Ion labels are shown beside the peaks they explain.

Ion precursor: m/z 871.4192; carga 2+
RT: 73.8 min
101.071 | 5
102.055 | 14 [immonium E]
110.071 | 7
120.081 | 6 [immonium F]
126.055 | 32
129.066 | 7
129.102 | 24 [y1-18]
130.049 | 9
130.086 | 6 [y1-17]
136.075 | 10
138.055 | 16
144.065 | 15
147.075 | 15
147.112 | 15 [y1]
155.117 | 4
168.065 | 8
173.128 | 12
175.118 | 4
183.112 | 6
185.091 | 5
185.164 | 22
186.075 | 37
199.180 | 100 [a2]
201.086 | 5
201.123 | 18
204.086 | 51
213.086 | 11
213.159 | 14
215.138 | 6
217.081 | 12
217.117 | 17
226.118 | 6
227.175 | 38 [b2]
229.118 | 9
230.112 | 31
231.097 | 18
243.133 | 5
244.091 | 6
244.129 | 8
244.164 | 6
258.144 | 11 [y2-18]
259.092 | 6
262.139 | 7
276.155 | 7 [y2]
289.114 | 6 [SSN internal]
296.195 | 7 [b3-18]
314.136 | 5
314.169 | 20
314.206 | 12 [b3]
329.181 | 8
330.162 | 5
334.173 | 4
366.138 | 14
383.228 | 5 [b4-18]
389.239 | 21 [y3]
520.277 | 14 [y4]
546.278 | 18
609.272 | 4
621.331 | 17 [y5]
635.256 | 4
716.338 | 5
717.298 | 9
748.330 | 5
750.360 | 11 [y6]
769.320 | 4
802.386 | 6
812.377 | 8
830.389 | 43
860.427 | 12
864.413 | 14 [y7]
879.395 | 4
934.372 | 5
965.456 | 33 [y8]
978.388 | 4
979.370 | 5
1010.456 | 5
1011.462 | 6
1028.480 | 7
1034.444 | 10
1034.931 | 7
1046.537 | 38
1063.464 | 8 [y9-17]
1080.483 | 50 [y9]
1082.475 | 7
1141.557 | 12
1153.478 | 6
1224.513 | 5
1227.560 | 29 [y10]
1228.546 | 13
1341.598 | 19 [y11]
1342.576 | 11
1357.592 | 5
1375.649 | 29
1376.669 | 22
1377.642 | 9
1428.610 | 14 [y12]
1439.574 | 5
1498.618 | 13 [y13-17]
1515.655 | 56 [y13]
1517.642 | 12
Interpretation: IISSNFDTNETMLEK
Confidence: 0.99
Elemental formula: C74H120N18O28S | Theoretical neutral mass: 1740.8240 Da | Error: -0.1 ppm | Backbone bonds with an ion: 13 of 14 | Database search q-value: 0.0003 | Protein: Spermidine/putrescine ABC transporter substrate-binding protein (GXM18_28525, A0ABX6JG16) | Position in protein: 58-72 | Precursor neutral mass: 1740.824 Da

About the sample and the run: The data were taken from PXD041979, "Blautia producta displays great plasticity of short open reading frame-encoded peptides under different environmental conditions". Sample origin: Blautia producta ATCC 27340 = DSM 2950. Cells were lysed by freeze-thaw in guanidine buffer. Large proteins were depleted by ACN precipitation with NaCl/TFA (acidic) or TEAB (basic). Samples were trypsin-digested for bottom-up C18 nanoLC-MS/MS (Q Exactive Plus, DDA HCD) or run intact by top-down C4 LC-FAIMS-MS/MS (Orbitrap Fusion Lumos). Experimental condition: strain: DSM 2950; genome: CP039126; material: cells; time: exponential phase; medium: YCFA; extract: low-molecular-weight fraction, basic depletion (ACN/TEAB). Digestion: trypsin. Dissociation method: HCD.